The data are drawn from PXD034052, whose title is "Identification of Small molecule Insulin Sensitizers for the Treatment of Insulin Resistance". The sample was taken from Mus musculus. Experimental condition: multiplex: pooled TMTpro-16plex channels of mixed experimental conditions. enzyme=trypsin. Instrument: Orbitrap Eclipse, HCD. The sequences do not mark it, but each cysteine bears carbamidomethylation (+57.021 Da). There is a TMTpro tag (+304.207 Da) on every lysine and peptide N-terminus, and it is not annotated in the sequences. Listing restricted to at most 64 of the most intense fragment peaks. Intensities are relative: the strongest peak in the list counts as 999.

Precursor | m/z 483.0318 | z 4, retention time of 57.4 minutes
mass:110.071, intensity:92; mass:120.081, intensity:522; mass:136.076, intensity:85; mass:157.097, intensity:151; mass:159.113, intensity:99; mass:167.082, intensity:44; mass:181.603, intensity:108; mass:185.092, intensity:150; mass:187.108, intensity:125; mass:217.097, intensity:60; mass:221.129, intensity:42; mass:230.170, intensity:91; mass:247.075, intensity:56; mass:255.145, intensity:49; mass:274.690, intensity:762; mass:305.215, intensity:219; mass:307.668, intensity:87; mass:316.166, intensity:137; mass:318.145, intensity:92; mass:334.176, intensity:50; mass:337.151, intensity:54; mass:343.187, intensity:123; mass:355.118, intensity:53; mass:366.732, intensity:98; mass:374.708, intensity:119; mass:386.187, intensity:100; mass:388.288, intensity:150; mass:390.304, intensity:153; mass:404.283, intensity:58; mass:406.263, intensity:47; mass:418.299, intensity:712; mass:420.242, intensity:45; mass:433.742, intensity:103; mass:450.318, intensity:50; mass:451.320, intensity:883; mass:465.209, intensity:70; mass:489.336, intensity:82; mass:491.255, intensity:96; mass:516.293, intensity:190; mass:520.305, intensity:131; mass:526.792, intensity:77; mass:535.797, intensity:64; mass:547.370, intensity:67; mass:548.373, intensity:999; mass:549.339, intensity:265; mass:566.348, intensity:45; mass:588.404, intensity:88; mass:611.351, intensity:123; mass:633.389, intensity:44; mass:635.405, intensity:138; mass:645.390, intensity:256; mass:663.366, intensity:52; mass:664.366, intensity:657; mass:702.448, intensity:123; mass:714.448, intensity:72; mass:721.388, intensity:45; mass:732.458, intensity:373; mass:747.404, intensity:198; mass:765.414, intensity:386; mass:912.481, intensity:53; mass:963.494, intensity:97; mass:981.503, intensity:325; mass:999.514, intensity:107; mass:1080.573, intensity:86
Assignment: IMN[Deamidated]TFSVVPSPK
Posterior probability: 99%
Also possible: -
PTMs: deamidation on N3 | Precursor mass error: +2.2 ppm | Intensity explained: 71% | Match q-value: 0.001
Explained peaks: y2 548.373; y1 451.320; y2^2+ 274.690; b1 418.299; b3 664.366; imm F 120.081; b4 765.414; y4 732.458; b6-18 981.503; b2 549.339; tag ion 305.215; b4-18 747.404; a1 390.304; int PS-28 157.097; int PS 185.092; y3 635.405; int FSV-18 316.166; int SV 187.108; b6 999.514; int SV-28 159.113; y4^2+ 366.732; b7-18 1080.573; y4-18 714.448; int MN[Deamidated] 247.075; b5 912.481; int FSV 334.176; int PS-18 167.082